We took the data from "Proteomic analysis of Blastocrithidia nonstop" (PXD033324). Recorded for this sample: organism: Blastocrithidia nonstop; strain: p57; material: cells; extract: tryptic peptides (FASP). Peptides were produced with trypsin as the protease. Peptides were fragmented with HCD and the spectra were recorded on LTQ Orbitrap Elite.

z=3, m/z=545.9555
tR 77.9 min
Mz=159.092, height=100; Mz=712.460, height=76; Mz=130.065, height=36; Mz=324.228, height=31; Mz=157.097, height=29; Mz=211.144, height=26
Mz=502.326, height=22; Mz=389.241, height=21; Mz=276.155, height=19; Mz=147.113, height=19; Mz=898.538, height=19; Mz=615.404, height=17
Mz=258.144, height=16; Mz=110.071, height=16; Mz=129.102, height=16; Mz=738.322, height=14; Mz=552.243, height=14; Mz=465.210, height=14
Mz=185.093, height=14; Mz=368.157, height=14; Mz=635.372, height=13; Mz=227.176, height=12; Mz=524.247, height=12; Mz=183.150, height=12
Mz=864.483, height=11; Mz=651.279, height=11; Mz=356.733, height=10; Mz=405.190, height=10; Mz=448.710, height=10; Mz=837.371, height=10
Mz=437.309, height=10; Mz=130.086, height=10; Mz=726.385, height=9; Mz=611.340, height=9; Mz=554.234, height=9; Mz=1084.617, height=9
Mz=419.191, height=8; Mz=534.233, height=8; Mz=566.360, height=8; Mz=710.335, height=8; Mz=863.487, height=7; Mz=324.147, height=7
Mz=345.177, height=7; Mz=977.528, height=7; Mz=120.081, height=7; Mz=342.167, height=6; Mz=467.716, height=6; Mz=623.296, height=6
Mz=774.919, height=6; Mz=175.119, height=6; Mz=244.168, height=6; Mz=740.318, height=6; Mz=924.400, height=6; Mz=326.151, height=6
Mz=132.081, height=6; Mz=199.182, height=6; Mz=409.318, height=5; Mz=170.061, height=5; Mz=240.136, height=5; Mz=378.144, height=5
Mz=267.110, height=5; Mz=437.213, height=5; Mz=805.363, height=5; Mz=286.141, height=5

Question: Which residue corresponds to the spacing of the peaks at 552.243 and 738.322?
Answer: For a gap of 186.079, the match is tryptophan (W), with residue mass 186.079.

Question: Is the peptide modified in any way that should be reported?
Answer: Negative.

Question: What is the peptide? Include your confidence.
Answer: SPTEHWWPLLLEK - 99%

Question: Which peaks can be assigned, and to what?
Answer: 110.071 = H immonium, 129.102 = y1-H2O, 130.086 = y1-NH3, 147.113 = y1, 157.097 = a2, 159.092 = W immonium, 183.150 = internal PL-CO, 185.093 = b2, 199.182 = internal LL-CO, 211.144 = internal PL, 227.176 = internal LL, 258.144 = a3, 267.110 = internal EH, 276.155 = y2, 286.141 = b3, 324.147 = internal HW, 324.228 = internal PLL, 356.733 = y6^2, 368.157 = internal TEH, 389.241 = y3, 437.309 = internal PLLL, 465.210 = internal PTEH, 502.326 = y4, 524.247 = a5, 534.233 = b5-H2O, 552.243 = b5, 554.234 = internal TEHW, 611.340 = y9^2, 615.404 = y5, 712.460 = y6, 726.385 = y11^2, 738.322 = b6, 774.919 = y12^2, 837.371 = internal PTEHWW, 898.538 = y7, 924.400 = b7, 1084.617 = y8

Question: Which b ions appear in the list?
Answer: b2, b3, b5, b6 and b7.